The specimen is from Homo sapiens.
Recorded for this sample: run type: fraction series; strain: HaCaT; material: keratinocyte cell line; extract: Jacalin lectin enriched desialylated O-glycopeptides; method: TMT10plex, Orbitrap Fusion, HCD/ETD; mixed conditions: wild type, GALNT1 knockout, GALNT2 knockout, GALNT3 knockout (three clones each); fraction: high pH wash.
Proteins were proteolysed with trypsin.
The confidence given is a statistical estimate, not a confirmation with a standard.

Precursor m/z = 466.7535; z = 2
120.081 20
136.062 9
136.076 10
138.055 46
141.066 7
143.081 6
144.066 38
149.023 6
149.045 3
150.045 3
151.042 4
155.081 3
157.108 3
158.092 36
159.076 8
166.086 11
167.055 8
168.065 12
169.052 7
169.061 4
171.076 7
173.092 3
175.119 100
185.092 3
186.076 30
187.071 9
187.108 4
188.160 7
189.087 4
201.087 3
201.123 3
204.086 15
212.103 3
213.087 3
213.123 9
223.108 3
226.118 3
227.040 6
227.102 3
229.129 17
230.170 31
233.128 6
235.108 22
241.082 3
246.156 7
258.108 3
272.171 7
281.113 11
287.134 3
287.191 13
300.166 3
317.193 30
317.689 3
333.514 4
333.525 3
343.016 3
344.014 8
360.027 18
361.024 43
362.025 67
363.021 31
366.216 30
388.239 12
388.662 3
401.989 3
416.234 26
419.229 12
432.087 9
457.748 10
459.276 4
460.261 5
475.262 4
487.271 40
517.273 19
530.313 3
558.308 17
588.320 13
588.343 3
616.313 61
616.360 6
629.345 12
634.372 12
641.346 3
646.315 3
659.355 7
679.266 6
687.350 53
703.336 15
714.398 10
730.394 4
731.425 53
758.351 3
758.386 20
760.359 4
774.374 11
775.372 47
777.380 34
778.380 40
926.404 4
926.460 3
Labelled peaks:
175.119 → y1
616.313 → b4
687.350 → b5
487.271 → b3
158.092 → y1-NH3
230.170 → tag ion
317.193 → y3
416.234 → b2
758.386 → b6
517.273 → y5
229.129 → y2-NH3
588.320 → a4
287.191 → b1
388.239 → a2
457.748 → p-H2O++
246.156 → y2
659.355 → a5
459.276 → a3
730.394 → a6
646.315 → y6
300.166 → y3-NH3
157.108 → y1-H2O
Interpretation: [TMT6plex]-GEAEAAR 0.95
Mods: a TMT 6/10/11-plex tag on the N-terminus
Elemental formula: C35[13C]4H66N11[15N]O14
Calculated monoisotopic mass: 931.4926 Da
Mass error: -0.2 ppm
Matched intensity: 36%
Cleavages seen: 6 of 6
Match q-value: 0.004
Residues whose order the peaks leave open: none